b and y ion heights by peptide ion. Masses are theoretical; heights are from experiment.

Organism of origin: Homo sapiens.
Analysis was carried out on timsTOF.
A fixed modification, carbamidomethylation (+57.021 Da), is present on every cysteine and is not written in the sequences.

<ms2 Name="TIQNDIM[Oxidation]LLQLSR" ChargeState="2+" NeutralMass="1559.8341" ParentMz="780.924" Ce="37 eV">
<productMz>262.151 343.198 375.235 457.241 503.294 572.267 616.378 685.352 729.462 832.387 876.497 945.471 989.581 1058.555 1104.608 1186.614 1218.651 1346.710</productMz>
<rel>79 36 53 59 100 27 45 31 23 37 50 18 37 26 22 27 20 16</rel>
<annotation>"y2" "b3" "y3" "b4" "y4" "b5" "y5" "b6" "y6" "b7" "y7" "b8" "y8" "b9" "y9" "b10" "y10" "y11"</annotation>
</ms2>

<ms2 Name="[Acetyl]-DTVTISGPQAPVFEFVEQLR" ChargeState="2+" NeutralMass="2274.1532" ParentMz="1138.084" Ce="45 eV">
<productMz>459.209 545.304 572.293 644.373 659.325 813.399 1012.495 1067.552 1263.673 1334.710 1559.822 1616.843</productMz>
<rel>100 46 38 57 49 61 98 88 54 23 28 57</rel>
<annotation>"b4" "y4" "b5" "y5" "b6" "b8" "b10" "y8" "y10" "y11" "y13" "y14"</annotation>
</ms2>

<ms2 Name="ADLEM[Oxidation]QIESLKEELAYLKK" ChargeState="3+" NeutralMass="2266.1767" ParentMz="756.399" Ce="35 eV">
<productMz>275.208 300.155 388.292 429.198 432.763 497.284 551.355 561.332 576.233 617.874 622.392 661.390 702.340 704.292 725.911 735.476 766.861 782.453 817.376 823.403 846.483 864.519 920.000 940.453 946.419 984.522 993.562 996.995 1033.451 1041.064 1098.577 1121.656 1146.535 1234.741 1321.773 1450.815 1645.799</productMz>
<rel>27 61 33 62 34 25 21 78 34 38 45 58 45 20 52 39 45 78 33 28 89 51 100 38 25 62 65 80 66 88 37 29 35 13 15 17 17</rel>
<annotation>"y2" "b3" "y3" "b4" "y7++" "y8++" "y4" "y9++" "b5" "y10++" "y5" "y11++" "b12++" "b6" "y12++" "y6" "b13++" "y13++" "b7" "b14++" "y14++" "y7" "y15++" "b16++" "b8" "y16++" "y8" "b17++" "b9" "y17++" "y18++" "y9" "b10" "y10" "y11" "y12" "b14"</annotation>
</ms2>

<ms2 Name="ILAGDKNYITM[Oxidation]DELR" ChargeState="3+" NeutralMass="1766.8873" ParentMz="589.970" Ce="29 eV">
<productMz>227.175 417.246 447.223 532.273 649.824 676.332 679.308 735.848 771.367 780.356 827.909 875.462 893.440 1056.503 1170.546 1298.641</productMz>
<rel>63 33 41 33 13 12 14 53 100 19 14 17 22 26 12 11</rel>
<annotation>"b2" "y3" "y7++" "y4" "y10++" "b12++" "y5" "y12++" "y13++" "y6" "y14++" "b8" "y7" "y8" "y9" "y10"</annotation>
</ms2>

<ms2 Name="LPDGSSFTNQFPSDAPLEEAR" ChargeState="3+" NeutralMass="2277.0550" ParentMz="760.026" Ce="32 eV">
<productMz>470.225 542.767 714.378 785.415 805.373 919.416 1047.474 1084.527 1194.543</productMz>
<rel>58 100 54 25 34 41 58 65 54</rel>
<annotation>"b5" "y10++" "y6" "y7" "b8" "b9" "b10" "y10" "b11"</annotation>
</ms2>

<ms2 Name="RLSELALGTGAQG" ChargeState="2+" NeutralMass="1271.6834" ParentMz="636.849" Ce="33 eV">
<productMz>204.098 332.156 433.204 486.267 490.226 599.351 603.310 670.388 674.347 783.472 840.494 916.473 941.541 998.563 1069.600</productMz>
<rel>23 8 15 36 24 17 23 77 19 100 27 8 28 69 81</rel>
<annotation>"y2" "y4" "y5" "b4" "y6" "b5" "y7" "b6" "y8" "b7" "b8" "y10" "b9" "b10" "b11"</annotation>
</ms2>

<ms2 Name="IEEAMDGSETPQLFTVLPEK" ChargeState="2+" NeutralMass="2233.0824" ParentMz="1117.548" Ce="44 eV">
<productMz>372.177 373.208 443.214 486.292 574.254 585.361 686.408 689.281 746.303 833.335 833.477 946.561 962.377 1063.425 1171.672 1272.720 1288.536 1401.762</productMz>
<rel>63 87 37 45 57 57 75 62 51 100 43 21 53 64 64 34 33 27</rel>
<annotation>"b3" "y3" "b4" "y4" "b5" "y5" "y6" "b6" "b7" "b8" "y7" "y8" "b9" "b10" "y10" "y11" "b12" "y12"</annotation>
</ms2>

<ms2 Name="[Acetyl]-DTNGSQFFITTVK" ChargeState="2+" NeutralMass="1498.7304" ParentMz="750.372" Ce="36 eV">
<productMz>259.092 347.229 373.135 430.157 448.277 517.189 561.361 645.247 708.429 792.316 855.497 939.384 983.556 1052.468 1070.588 1127.609 1241.652 1353.632</productMz>
<rel>21 14 15 36 100 7 16 9 25 40 34 19 42 16 23 36 9 17</rel>
<annotation>"b2" "y3" "b3" "b4" "y4" "b5" "y5" "b6" "y6" "b7" "y7" "b8" "y8" "b9" "y9" "y10" "y11" "b12"</annotation>
</ms2>

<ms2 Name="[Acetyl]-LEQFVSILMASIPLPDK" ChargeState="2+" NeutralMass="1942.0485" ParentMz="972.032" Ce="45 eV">
<productMz>359.193 413.203 472.277 560.271 569.329 659.340 682.413 746.372 769.445 840.483 859.456 971.523 972.540 1084.607 1103.581 1174.618 1197.691 1261.650 1284.723</productMz>
<rel>66 70 62 87 83 63 55 38 100 28 48 74 60 64 44 24 59 51 34</rel>
<annotation>"y3" "b3" "y4" "b4" "y5" "b5" "y6" "b6" "y7" "y8" "b7" "y9" "b8" "y10" "b9" "b10" "y11" "b11" "y12"</annotation>
</ms2>